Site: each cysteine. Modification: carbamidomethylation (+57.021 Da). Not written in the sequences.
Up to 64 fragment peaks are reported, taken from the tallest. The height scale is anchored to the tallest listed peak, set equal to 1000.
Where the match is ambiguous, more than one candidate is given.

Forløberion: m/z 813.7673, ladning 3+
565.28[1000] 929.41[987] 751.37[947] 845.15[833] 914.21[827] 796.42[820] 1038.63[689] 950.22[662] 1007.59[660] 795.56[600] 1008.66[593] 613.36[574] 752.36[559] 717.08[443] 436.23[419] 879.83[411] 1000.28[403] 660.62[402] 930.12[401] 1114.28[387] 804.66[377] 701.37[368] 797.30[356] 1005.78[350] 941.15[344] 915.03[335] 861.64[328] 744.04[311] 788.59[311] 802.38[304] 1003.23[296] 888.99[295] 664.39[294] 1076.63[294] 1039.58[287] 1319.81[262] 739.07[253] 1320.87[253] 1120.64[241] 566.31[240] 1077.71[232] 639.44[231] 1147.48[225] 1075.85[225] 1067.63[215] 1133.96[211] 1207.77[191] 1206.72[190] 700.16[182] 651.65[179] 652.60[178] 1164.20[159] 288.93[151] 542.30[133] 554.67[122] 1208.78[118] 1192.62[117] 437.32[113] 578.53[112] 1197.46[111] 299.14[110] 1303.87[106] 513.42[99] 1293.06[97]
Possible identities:
1) IVLDTAPDNVPALLGQASVEFNR [0.99]
Mods: none
Error: -0.2 ppm
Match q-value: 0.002
Precursor neutral mass: 2438.280 Da
Residues the ladder does not order: I1-V2, L3-D4, P7-V10, P11-A12, G15-A17, F21-R23
Peak identities:
565.28[1000][y4] 929.41[987][none] 751.37[947][y6] 845.15[833][b17^2] 914.21[827][y17^2] 796.42[820][none] 1038.63[689][b10] 950.22[662][none] 1007.59[660][y9] 795.56[600][none] 1008.66[593][none] 613.36[574][b6] 752.36[559][y6 M+1] 717.08[443][b14^2] 436.23[419][y3] 879.83[411][none] 1000.28[403][y19^2] 660.62[402][b13^2] 930.12[401][none] 1114.28[387][y21^2] 804.66[377][none] 701.37[368][y13^2] 797.30[356][none] 1005.78[350][none] 941.15[344][none] 915.03[335][none] 861.64[328][none] 744.04[311][none] 788.59[311][none] 802.38[304][none] 1003.23[296][none] 888.99[295][none] 664.39[294][y5] 1076.63[294][none] 1039.58[287][b10 M+1] 1319.81[262][b13] 739.07[253][none] 1320.87[253][b13 M+1] 1120.64[241][y10] 566.31[240][y4 M+1] 1077.71[232][none] 639.44[231][none] 1147.48[225][none] 1075.85[225][none] 1067.63[215][none] 1133.96[211][none] 1207.77[191][none] 1206.72[190][b12] 700.16[182][none] 651.65[179][none] 652.60[178][none] 1164.20[159][none] 288.93[151][none] 542.30[133][b5] 554.67[122][none] 1208.78[118][none] 1192.62[117][none] 437.32[113][y3 M+1] 578.53[112][none] 1197.46[111][none] 299.14[110][none] 1303.87[106][none] 513.42[99][none] 1293.06[97][none]

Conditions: The sample under study is from Arabidopsis thaliana. Digest: trypsin. The data come from LTQ Orbitrap Velos. Low-resolution MS/MS; allow 0.5 m/z on fragment masses.